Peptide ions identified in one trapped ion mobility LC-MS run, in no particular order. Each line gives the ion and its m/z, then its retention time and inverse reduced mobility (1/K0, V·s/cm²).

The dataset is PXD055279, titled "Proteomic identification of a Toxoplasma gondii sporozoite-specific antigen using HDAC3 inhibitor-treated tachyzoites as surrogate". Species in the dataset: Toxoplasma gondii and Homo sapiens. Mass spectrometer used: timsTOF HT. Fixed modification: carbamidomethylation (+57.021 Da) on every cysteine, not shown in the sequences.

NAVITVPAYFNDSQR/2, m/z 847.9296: 12.5 min, 1/K0 1.085
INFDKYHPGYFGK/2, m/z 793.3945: 8.3 min, 1/K0 1.082
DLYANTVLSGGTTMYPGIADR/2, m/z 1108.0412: 15.1 min, 1/K0 1.266